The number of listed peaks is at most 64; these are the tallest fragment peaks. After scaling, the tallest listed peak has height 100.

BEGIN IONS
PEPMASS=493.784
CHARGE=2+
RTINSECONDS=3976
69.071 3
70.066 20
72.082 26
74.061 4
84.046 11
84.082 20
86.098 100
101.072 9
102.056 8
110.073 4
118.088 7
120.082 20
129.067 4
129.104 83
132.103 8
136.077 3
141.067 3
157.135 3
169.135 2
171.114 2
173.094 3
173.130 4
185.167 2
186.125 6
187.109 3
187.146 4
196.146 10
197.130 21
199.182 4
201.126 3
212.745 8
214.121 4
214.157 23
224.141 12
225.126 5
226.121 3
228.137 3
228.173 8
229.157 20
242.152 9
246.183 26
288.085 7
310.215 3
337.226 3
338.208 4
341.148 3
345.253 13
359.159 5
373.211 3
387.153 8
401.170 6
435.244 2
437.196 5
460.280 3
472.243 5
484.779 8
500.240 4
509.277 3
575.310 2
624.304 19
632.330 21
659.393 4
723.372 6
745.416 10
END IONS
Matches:
1. QLIGDDVKV, firm
Elemental formula: C43H75N11O15
Calculated mass: 985.5444 Da
Intensity explained: 59%
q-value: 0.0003
Species: Homo sapiens
Measured neutral mass: 985.553 Da
Order not fixed by the main ion series: Q1-L2
Fragment ions: Imm-L/I at 86.10, y2 at 246.18, Imm-V at 72.08, a2 at 214.16, y6 at 632.33, y2-NH3 at 229.16, Imm-K-NH3 at 84.08, b6-H2O at 624.30, y3 at 345.25, b2-H2O at 224.14, Imm-Q-NH3 at 84.05, y7 at 745.42, a1 at 101.07, b2 at 242.15, y2-H2O at 228.17, parent-H2O²⁺ at 484.78, internal GDDV at 387.15, internal GDD at 288.09, y1 at 118.09, b7-H2O at 723.37, internal IGDD at 401.17, b2-NH3 at 225.13, b3-NH3 at 338.21, b3-H2O at 337.23, y4 at 460.28, y7²⁺ at 373.21, b5-H2O at 509.28, y5 at 575.31, b8²⁺ at 435.24, internal IG at 171.11

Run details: The biological source of the sample is Homo sapiens. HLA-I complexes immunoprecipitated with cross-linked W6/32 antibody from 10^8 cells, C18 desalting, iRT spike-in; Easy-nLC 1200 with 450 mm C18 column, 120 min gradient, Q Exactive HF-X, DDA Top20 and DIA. No digest: the peptides were measured without adding a protease. Which fragmentation method? HCD.